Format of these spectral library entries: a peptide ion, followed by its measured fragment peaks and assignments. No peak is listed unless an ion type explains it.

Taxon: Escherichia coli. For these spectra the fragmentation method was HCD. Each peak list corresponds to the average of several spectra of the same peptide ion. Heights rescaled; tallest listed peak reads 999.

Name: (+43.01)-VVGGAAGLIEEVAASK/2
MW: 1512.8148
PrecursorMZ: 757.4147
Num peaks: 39
115.087 519 a1
129.102 274 y1-H2O
143.082 841 b1
143.118 102 internal-GL-CO
147.113 175 y1
171.113 95 internal-GL
186.088 163 internal-GGA
199.181 116 internal-LI-CO
212.103 107 internal-AAS-H2O
215.139 141 internal-IE-CO
227.176 102 internal-LI
230.114 198 internal-AAS
234.145 219 y2
242.150 546 b2
243.134 92 internal-IE
257.125 256 internal-GGAA
299.172 410 b3
300.155 147 internal-EVA
305.182 242 y3
328.198 119 a4
356.193 999 b4
358.213 340 y4-H2O
376.220 353 y4
399.235 93 a5
427.229 641 b5
475.288 182 y5
498.268 191 b6
555.288 283 b7
604.331 185 y6
668.372 102 b8
733.373 428 y7
846.458 628 y8
959.546 208 y9
1016.562 914 y10
1087.600 558 y11
1158.636 134 y12
1215.659 198 y13
1272.680 443 y14
1371.745 132 y15
Confidence: 99%

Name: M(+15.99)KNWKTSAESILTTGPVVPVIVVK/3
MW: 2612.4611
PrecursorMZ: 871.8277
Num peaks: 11
246.181 82 y2
345.249 86 y3
389.167 163 internal-TSAE
458.333 63 y4
654.455 823 y6
753.521 59 y7
949.645 681 y9
1006.666 999 y10
1107.714 573 y11
1208.759 758 y12
1321.845 538 y13
Confidence: 95%

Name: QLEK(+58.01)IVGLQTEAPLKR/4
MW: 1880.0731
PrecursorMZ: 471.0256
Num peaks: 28
141.102 118 internal-AP-CO
143.118 270 internal-GL-CO
169.098 153 internal-AP
171.113 108 internal-GL
175.119 539 y1
214.155 92 a2
231.096 98 internal-TE
242.151 83 b2
257.179 342 y4++
292.698 212 y5++
303.214 255 y2
407.743 150 y7++
416.299 167 y3
462.768 331 y8-H2O++
463.262 487 y8-NH3++
513.352 999 y4
539.289 120 b4-H2O
548.315 82 y10-NH3++
556.826 237 y10++
584.390 556 y5
606.364 85 y11++
652.369 375 b5-H2O
713.433 367 y6
733.402 123 b13++
751.437 89 b6-H2O
814.480 562 y7
925.515 137 y8-NH3
942.539 123 y8
Confidence: 99%

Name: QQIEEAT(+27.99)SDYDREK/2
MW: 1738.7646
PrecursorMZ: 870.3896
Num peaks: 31
129.103 125 y1-H2O
147.113 58 y1
239.114 119 b2-H2O
240.098 155 b2-NH3
243.134 58 internal-IE
257.125 141 b2
259.093 51 internal-EE
352.200 42 b3-H2O
353.181 160 b3-NH3
370.207 42 b3
432.257 116 y3
481.241 43 b4-H2O
482.229 56 b4-NH3
547.285 33 y4
611.272 35 b5-NH3
685.794 38 y11++
710.347 158 y5
742.328 40 y12++
742.836 51 y12++ 13C
825.373 33 y6
861.379 526 parent-H2O++
861.879 999 parent-NH3++
912.406 93 y7
1023.438 132 y8-H2O
1041.448 56 y8
1042.447 57 y8 13C
1112.486 212 y9
1223.525 36 y10-H2O
1241.533 184 y10
1370.570 196 y11
1483.653 187 y12
Confidence: 90%
Not ruled out: QQIEEATS(+27.99)DYDREK - 10%